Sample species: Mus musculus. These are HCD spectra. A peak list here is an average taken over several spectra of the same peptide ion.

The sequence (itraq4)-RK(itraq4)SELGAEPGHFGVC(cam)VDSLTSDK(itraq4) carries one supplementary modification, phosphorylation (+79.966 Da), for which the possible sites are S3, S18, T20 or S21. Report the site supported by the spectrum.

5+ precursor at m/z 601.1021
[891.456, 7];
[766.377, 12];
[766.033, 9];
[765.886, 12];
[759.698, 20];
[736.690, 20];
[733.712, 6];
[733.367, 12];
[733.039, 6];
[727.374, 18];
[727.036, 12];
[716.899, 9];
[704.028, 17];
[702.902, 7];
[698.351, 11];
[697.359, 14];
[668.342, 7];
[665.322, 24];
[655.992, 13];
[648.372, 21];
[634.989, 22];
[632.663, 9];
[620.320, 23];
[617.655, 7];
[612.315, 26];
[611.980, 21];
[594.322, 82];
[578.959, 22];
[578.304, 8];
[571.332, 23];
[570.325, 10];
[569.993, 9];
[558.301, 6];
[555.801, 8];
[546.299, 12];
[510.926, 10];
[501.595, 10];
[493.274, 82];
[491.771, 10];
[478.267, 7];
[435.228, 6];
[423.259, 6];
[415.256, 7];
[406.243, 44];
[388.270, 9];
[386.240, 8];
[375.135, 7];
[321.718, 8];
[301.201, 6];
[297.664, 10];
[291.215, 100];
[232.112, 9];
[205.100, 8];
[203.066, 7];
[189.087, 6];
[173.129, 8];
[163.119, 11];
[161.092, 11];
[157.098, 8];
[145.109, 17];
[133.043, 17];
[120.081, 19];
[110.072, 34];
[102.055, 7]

A fit to b13+++ at 578.959, b14+++ at 611.980 and b8++ at 620.320 is obtained with S3 and not with S18. The evidence from b13+++ at 578.959, y4 at 594.322 and b8++ at 620.320 fits S3 and not T20. ion(s): y3 at 493.274, y4 at 594.322 and b8++ at 620.320 | fits: S3 | does not fit: S21. (itraq4)-RK(itraq4)S(ph)ELGAEPGHFGVC(cam)VDSLTSDK(itraq4), modified at S3.

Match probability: 0.99
Peak annotations: imm(E) at 102.06; imm(H) at 110.07; imm(F) at 120.08; imm(C(cam)) at 133.04; whole tag at 145.11; GV internal at 157.10; TS-CO internal at 161.09; TS internal at 189.09; DS internal at 203.07; FG internal at 205.10; y1 at 291.22; y4++ at 297.66; b3-H3PO4++ at 321.72; C(cam)VD internal at 375.14; b4-H3PO4++ at 386.24; y2 at 406.24; b4++ at 435.23; b5++ at 491.77; y3 at 493.27; b11+++ at 510.93; b7++ at 555.80; b8-H3PO4++ at 571.33; b13+++ at 578.96; y4 at 594.32; b14+++ at 611.98; b14+++ 13C at 612.32; b8++ at 620.32; b10-H3PO4++ at 648.37; b15+++ at 665.32; b10++ at 697.36; b16+++ at 698.35; b11-H3PO4++ at 716.90; b17+++ at 736.69; b11++ at 765.89; b11++ 13C at 766.38; y7-H2O at 891.46